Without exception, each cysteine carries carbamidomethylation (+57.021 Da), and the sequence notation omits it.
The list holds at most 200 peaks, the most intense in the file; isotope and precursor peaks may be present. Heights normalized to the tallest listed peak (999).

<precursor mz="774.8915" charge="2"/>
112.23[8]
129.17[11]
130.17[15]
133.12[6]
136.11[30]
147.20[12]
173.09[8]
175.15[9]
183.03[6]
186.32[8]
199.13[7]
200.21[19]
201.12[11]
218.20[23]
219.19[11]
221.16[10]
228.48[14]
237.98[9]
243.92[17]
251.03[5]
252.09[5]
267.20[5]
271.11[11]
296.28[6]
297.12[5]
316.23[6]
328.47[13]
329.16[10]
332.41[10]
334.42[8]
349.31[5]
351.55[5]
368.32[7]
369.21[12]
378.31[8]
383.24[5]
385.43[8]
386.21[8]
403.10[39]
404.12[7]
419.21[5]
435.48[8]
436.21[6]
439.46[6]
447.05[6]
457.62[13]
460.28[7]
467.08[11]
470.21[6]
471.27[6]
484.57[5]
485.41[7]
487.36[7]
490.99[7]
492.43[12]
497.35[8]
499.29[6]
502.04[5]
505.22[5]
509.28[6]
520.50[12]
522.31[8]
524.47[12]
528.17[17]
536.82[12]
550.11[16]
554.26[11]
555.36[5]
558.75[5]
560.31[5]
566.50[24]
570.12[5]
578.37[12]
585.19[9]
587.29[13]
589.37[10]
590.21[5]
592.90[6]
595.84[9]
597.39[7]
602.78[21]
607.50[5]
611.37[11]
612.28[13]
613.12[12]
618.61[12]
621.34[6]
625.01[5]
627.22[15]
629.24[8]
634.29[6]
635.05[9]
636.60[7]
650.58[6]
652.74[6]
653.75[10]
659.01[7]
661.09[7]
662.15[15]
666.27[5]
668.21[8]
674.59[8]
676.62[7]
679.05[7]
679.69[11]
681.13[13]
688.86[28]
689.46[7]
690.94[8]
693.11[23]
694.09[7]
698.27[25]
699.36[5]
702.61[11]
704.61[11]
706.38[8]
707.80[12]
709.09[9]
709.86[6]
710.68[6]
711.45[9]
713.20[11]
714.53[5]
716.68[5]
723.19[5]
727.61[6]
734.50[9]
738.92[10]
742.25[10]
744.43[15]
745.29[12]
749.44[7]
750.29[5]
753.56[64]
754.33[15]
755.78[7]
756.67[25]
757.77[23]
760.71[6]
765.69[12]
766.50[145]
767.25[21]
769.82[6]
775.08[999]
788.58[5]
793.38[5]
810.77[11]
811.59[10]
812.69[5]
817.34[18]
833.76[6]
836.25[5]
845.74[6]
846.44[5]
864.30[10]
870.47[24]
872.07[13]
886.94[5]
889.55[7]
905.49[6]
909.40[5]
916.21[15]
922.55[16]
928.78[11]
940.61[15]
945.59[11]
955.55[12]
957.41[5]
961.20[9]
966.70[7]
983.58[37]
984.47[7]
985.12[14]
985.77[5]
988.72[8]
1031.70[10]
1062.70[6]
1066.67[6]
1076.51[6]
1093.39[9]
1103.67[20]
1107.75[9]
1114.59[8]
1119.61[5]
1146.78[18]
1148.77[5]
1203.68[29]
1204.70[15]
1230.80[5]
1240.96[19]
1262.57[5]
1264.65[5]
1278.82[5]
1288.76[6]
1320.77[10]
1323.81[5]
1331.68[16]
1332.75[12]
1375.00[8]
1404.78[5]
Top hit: [+43.0058]-EAAGRVENIYGQAK
Reliability: 85%
Alternatives: -
Modified residues: carbamylation on the N-terminus
Chemical formula: C65H105N21O23
Mass error: -0.5 ppm
Matched intensity: 14%
Cleavages seen: 10 of 13
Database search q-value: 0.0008
Order not fixed by the main ion series: A3-R5, E7-N8
Peaks accounted for: 147.20 [y1] | 218.20 [y2] | 403.10 [y4] | 566.50 [y5] | 922.55 [y8] | 688.86 [y13^2+] | 173.09 [b1] | 243.92 [b2] | 528.17 [b5] | 627.22 [b6] | 870.47 [b8] | 983.58 [b9] | 492.43 [b9^2+] | 1146.78 [b10] | 1203.68 [b11] | 1331.68 [b12] | 130.17 [y1-NH3] | 200.21 [y2-H2O] | 136.11 [immonium Y] | 404.12 [y4 isotope] | 984.47 [b9 isotope] | 1204.70 [b11 isotope] | 1332.75 [b12 isotope]

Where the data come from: The sample was obtained from Methylorubrum extorquens PA1. The sample: strain: PA1; material: bacterial cells; setting: in planta (Arabidopsis thaliana phyllosphere). The proteins were cleaved with trypsin. Instrument and fragmentation method: Orbitrap Fusion, HCD. Expect fragment mass errors of up to 0.5 m/z.